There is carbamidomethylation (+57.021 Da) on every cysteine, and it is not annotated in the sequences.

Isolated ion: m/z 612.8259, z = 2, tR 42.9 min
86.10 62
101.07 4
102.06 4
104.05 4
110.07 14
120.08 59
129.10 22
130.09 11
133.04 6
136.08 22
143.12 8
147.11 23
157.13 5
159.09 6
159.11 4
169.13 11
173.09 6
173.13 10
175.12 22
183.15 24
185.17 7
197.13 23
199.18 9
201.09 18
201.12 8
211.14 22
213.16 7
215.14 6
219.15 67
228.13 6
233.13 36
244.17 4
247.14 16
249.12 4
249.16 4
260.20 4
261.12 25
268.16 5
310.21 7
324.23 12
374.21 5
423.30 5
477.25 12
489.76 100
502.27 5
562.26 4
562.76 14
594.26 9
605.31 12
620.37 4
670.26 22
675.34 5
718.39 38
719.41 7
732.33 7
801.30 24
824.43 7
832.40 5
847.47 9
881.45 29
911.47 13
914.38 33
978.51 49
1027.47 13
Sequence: FVPYLQCGIK 99%
PTMs: only the fixed ones
Molecular formula: C58H89N13O14S
Calculated monoisotopic mass: 1223.6373 Da
Mass error: -0.0 ppm
Explained intensity: 61%
Bond coverage: 7 of 9
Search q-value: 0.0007
Protein: Inosine-5'-monophosphate dehydrogenase (PSYICH_LOCUS4402, A0A9P0CPT9)
Protein's organism: Psylliodes chrysocephalus
Precursor neutral mass: 1223.637 Da
Peak assignments:
86.10 62 L/I immonium
101.07 4 Q immonium
102.06 4 ?
104.05 4 ?
110.07 14 ?
120.08 59 F immonium
129.10 22 y1-H2O
130.09 11 y1-NH3
133.04 6 C(cam) immonium
136.08 22 Y immonium
143.12 8 ?
147.11 23 y1
157.13 5 ?
159.09 6 ?
159.11 4 ?
169.13 11 int VP-CO
173.09 6 ?
173.13 10 ?
175.12 22 ?
183.15 24 ?
185.17 7 ?
197.13 23 int VP
199.18 9 ?
201.09 18 ?
201.12 8 ?
211.14 22 ?
213.16 7 ?
215.14 6 ?
219.15 67 a2
228.13 6 ?
233.13 36 int PY-CO
244.17 4 ?
247.14 16 b2
249.12 4 ?
249.16 4 ?
260.20 4 y2
261.12 25 int PY
268.16 5 ?
310.21 7 ?
324.23 12 ?
374.21 5 int PYL
423.30 5 ?
477.25 12 y4
489.76 100 y8²⁺
502.27 5 int PYLQ
562.26 4 ?
562.76 14 ?
594.26 9 ?
605.31 12 y5
620.37 4 ?
670.26 22 ?
675.34 5 ?
718.39 38 y6
719.41 7 ?
732.33 7 ?
801.30 24 ?
824.43 7 ?
832.40 5 ?
847.47 9 ?
881.45 29 y7
911.47 13 ?
914.38 33 ?
978.51 49 y8
1027.47 13 ?

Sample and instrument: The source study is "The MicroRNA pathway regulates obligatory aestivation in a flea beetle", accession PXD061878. Species sampled: Psylliodes chrysocephalus. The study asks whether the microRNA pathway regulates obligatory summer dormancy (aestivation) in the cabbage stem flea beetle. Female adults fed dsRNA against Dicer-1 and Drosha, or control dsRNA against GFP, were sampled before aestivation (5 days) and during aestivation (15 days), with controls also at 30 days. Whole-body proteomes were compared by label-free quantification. Sample conditions: material: whole body, adult females (pool of 4). The digest was prepared with trypsin. Fragmentation by HCD; spectra measured on Q Exactive.